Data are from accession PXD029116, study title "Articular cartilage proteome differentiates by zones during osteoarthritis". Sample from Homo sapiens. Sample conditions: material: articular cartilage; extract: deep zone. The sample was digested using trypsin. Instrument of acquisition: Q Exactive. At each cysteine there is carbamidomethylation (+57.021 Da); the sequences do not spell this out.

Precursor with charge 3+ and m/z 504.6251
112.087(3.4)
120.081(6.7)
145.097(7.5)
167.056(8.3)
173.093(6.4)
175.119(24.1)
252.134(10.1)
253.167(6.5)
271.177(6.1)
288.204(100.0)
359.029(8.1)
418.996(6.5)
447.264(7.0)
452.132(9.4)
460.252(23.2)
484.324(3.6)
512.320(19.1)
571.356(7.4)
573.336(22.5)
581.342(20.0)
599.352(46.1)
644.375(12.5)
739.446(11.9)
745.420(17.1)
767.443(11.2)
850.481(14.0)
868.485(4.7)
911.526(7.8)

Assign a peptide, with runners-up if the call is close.
RLLESPATALGDIR
Reliability: 0.99

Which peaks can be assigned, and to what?
175.119 is y1 | 288.204 is y2 | 460.252 is y4 | 573.336 is y5 | 644.375 is y6 | 745.420 is y7 | 512.320 is b4 | 599.352 is b5 | 767.443 is b7 | 868.485 is b8 | 271.177 is y2-NH3 | 253.167 is b2-NH3 | 581.342 is b5-H2O | 850.481 is b8-H2O | 484.324 is a4 | 571.356 is a5 | 739.446 is a7 | 145.097 is internal-AT-CO | 173.093 is internal-AT | 112.087 is immonium R-NH3

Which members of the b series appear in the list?
b4, b5, b7 and b8.